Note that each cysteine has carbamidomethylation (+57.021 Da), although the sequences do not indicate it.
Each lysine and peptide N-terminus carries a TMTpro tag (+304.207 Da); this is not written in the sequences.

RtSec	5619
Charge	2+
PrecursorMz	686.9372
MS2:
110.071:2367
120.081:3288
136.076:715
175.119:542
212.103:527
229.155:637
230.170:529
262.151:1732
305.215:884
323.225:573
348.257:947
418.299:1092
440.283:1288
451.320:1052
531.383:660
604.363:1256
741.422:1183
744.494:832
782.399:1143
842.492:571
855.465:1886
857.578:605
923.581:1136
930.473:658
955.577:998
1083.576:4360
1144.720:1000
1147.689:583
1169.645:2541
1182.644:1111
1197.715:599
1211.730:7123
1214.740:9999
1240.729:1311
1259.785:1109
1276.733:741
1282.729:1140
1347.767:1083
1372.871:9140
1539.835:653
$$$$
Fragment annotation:
| m/z | ion |
|---|---|
| 229.16 | y2 |
| 842.49 | y7 |
| 955.58 | y8 |
| 418.30 | b1 |
| 531.38 | b2 |
| 744.49 | b4 |
| 857.58 | b5 |
| 1144.72 | b7 |
| 1372.87 | parent |
| 305.22 | intact tag |
Sequence: LIVNLMRPL
Match confidence: 0.75
Observed mass: 1371.860 Da

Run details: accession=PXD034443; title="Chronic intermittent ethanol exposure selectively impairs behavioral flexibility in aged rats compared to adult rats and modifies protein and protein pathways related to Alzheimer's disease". Organism: Rattus norvegicus. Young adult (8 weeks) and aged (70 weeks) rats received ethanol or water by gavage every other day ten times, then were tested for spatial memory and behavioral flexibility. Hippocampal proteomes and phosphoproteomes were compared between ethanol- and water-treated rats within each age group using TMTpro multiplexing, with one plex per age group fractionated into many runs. Recorded for this sample: material: hippocampus; time: aged (70 weeks old at start); tmt mix: ethanol gavage and water gavage rats; fraction: 7. Digest: trypsin. Acquisition instrument: Q Exactive HF.